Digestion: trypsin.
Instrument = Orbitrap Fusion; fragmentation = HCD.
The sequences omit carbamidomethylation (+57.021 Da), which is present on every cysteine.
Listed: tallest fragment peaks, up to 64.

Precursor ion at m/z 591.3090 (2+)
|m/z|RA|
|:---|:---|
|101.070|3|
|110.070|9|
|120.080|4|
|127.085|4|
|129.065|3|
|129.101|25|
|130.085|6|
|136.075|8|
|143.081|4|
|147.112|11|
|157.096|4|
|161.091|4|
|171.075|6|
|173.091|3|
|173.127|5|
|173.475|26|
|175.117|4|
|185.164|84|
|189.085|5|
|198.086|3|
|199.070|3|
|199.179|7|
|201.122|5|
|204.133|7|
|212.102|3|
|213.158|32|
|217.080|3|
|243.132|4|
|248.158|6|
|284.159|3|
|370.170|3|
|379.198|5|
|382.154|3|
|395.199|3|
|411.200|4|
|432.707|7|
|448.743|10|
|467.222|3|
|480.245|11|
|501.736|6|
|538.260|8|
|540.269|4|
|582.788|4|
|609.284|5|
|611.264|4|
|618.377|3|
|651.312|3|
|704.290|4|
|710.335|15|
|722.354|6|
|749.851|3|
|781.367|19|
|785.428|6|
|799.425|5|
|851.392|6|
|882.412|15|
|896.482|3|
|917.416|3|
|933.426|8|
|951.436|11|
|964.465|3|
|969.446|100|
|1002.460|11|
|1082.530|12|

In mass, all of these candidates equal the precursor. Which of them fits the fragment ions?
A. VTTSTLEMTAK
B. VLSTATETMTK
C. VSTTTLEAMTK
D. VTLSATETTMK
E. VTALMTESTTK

The answer is B, VLSTATETMTK.

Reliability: very high, 99%
Fragment matches:
969.446 → y9
185.164 → a2
213.158 → b2
129.101 → y1-H2O
781.367 → y7
710.335 → y6
882.412 → y8
1082.530 → y10
147.112 → y1
951.436 → y9-H2O
480.245 → y4
432.707 → y8-H2O^2
130.085 → y1-NH3
248.158 → y2
171.075 → int ST-H2O
173.127 → int LS-CO
379.198 → y3
189.085 → int ST
201.122 → int LS
609.284 → y5
582.788 → parent-NH3^2
161.091 → int ST-CO
173.091 → int TA